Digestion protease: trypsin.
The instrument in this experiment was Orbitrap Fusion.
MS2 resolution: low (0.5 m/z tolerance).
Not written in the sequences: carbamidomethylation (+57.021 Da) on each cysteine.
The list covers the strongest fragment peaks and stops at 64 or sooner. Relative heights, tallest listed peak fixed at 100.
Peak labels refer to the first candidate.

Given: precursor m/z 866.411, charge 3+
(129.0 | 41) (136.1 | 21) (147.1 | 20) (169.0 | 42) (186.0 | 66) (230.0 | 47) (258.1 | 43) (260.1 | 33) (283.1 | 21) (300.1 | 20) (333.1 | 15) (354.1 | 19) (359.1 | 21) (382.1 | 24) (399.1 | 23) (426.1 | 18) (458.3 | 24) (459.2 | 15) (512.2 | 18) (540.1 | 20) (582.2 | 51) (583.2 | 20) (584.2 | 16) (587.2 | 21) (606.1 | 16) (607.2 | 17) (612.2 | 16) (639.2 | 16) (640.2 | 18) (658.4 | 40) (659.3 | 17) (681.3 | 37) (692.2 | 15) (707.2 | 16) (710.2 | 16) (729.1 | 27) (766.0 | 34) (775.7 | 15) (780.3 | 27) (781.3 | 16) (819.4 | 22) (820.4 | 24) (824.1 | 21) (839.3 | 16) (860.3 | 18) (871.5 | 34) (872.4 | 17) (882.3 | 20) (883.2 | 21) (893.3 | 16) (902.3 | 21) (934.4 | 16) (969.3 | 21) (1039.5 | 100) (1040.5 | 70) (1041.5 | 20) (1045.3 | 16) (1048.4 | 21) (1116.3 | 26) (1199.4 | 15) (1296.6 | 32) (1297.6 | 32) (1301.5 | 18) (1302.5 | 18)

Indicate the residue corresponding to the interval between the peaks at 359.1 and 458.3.
Spacing 99.2 -> valine (V), residue mass 99.1.

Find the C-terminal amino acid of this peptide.
K, that is, lysine.

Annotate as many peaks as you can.
129.0 y1-H2O, 136.1 immonium Y, 147.1 y1, 169.0 b2-NH3, 186.0 b2, 260.1 y2, 333.1 b3, 359.1 y3, 458.3 y4, 658.4 y6, 659.3 y6 M+1, 766.0 y14²⁺, 819.4 b14-H2O²⁺, 871.5 y8, 872.4 y8 M+1, 902.3 a8, 1039.5 y10, 1040.5 y10 M+1, 1296.6 y12, 1297.6 y12 M+1, 1301.5 b11, 1302.5 b11 M+1

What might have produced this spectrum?
GQFSM[Oxidation]EFSHYAPCPANVAEVVIK
ID confidence: confident

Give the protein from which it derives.
Elongation factor G 2 (fusA2, Q10W80), residues 664 to 686.